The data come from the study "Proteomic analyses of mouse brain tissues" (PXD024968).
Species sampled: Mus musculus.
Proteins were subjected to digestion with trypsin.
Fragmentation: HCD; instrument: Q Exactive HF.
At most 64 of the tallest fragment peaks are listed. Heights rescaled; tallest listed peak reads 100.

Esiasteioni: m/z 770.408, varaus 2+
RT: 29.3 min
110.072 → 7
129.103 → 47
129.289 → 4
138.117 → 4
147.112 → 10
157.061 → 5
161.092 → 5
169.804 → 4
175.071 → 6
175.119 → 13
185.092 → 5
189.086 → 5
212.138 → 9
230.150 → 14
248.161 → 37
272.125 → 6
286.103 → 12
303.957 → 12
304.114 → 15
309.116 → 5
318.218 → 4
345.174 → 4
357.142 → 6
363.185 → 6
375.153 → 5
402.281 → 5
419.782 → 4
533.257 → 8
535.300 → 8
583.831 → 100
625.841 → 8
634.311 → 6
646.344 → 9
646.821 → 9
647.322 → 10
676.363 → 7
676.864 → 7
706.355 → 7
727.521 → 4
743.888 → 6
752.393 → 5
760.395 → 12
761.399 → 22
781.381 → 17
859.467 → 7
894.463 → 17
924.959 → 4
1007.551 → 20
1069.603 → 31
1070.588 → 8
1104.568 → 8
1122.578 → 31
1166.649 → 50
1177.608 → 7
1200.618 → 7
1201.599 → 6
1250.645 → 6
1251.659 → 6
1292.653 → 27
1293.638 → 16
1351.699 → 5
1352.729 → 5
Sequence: STTKDLLFRDDTK
Posterior probability: 0.99
Molecular formula: C66H110N18O24 | Monoisotopic mass: 1538.7940 Da | Backbone bonds with an ion: 10 of 12 | Protein match: Serotransferrin (Tf, Q921I1) | Protein's organism: Mus musculus
Peaks accounted for:
- y1-H2O, 129.103
- y2, 248.161
- y9, 1122.578
- b11, 1292.653
- prec-H2O²⁺, 761.399
- y8, 1007.551
- y7, 894.463
- y6, 781.381
- y2-H2O, 230.150
- y1, 147.112
- b11²⁺ 13C, 647.322
- b11²⁺, 646.821
- b6, 646.344
- b5, 533.257
- y9-H2O, 1104.568
- y10²⁺, 625.841
- b10, 1177.608
- y11²⁺ 13C, 676.864
- y11²⁺, 676.363
- b3-H2O, 272.125
- y5, 634.311
- y3, 363.185
- y11, 1351.699
- b2, 189.086
- a2, 161.092
- y3-H2O, 345.174